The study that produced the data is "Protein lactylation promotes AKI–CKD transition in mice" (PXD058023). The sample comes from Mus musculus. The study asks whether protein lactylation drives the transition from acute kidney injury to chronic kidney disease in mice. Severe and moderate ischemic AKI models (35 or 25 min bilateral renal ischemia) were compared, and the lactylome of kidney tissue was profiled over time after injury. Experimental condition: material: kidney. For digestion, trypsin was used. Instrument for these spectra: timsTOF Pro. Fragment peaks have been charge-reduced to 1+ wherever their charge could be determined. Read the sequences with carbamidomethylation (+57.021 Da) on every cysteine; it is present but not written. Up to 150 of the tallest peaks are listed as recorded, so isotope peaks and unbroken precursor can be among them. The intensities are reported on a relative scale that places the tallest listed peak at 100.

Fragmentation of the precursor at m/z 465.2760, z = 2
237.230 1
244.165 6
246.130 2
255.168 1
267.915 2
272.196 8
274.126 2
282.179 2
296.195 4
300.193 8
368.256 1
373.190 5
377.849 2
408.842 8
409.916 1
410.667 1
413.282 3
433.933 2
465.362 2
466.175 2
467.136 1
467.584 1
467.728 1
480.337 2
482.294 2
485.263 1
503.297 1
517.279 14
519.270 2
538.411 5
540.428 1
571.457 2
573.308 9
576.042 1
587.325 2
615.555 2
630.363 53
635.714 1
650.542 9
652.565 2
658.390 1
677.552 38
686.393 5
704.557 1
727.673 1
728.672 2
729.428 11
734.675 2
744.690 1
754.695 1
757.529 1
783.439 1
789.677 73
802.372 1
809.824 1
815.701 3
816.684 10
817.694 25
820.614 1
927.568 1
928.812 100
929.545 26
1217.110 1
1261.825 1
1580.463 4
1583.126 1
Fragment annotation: y2 +PK at 244.165 | y4 +CI at 517.279 | y5 +I at 630.363 | y6 +V at 729.428 | b2 +K(+72.02)V at 300.193 | b3 +I at 413.282 | b4 +C at 573.308 | b5 +I at 686.393 | b6 +P at 783.439 | b2-H2O at 282.179 | a2 at 272.196 | a5 at 658.390 | precursor at 929.545 | internal VIC at 373.190
Best hit: K(+72.02)VICIPK (more likely than not)
Measured neutral mass: 928.537 Da